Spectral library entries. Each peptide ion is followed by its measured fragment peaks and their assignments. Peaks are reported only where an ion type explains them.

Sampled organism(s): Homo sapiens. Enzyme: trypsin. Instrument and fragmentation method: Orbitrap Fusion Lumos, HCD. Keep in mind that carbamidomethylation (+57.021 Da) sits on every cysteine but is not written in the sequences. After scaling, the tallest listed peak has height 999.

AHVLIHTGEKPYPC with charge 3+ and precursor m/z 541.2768
110.072; 350 = immonium H,
133.044; 23 = immonium C(cam),
179.050; 262 = y1,
181.110; 172 = a2,
185.166; 34 = internal VL-CO,
209.105; 685 = b2,
213.161; 56 = internal VL,
233.130; 71 = internal PY-CO,
237.136; 51 = internal HV,
239.115; 31 = internal HT,
251.152; 30 = internal IH,
261.125; 42 = internal PY,
276.103; 999 = y2,
308.174; 246 = b3,
336.205; 73 = b6^2+,
350.221; 24 = internal HVL,
364.237; 30 = internal LIH,
389.221; 36 = internal KPY,
421.259; 156 = b4,
439.168; 25 = y3,
463.306; 61 = internal HVLI,
506.350; 26 = a5,
517.601; 27 = y13^3+,
534.344; 107 = b5,
535.743; 62 = y9-H2O^2+,
536.224; 89 = y4,
544.747; 53 = y9^2+,
664.318; 23 = y5,
698.363; 43 = y12-H2O^2+,
707.371; 43 = y12^2+,
850.382; 71 = y7,
951.431; 82 = y8,
1088.491; 22 = y9
Chance of being right: 99%